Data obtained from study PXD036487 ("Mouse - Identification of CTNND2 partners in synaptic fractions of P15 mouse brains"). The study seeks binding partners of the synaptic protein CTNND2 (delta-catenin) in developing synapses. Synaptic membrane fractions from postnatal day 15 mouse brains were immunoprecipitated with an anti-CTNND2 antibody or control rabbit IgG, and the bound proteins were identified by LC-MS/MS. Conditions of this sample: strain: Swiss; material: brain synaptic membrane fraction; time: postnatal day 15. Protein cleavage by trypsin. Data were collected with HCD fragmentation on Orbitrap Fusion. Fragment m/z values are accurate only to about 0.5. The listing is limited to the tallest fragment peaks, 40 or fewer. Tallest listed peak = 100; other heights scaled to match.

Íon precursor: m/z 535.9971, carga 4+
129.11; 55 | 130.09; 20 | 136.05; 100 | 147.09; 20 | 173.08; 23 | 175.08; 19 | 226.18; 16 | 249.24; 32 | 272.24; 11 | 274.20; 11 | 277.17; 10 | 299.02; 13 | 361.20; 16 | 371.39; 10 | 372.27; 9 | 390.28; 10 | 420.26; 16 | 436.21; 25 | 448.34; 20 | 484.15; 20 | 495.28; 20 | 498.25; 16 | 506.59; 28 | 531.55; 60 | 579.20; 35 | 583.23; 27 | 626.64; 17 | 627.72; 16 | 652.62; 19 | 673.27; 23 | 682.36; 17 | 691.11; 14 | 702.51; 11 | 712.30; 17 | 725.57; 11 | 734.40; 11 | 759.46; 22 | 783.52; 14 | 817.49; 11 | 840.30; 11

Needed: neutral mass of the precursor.
2139.959 Da, i.e. (m/z − 1.00728) × 4.

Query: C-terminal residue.
K (lysine).

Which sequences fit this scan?
QGGYSMHQLQGNKEYGSEK
Match confidence: 99%
Next best: n/a

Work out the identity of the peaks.
m/z 136.05: imm(Y)
m/z 531.55: precursor-H2O++++
m/z 129.11: y1-H2O
m/z 579.20: y15+++
m/z 506.59: y9++ or y13+++
m/z 583.23: y5
m/z 759.46: y13++
m/z 147.09: y1
m/z 712.30: y6
m/z 420.26: y4
m/z 691.11: y12++
m/z 840.30: y7

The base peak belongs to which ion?
For m/z 136.05, the assignment is imm(Y): the immonium ion of tyrosine.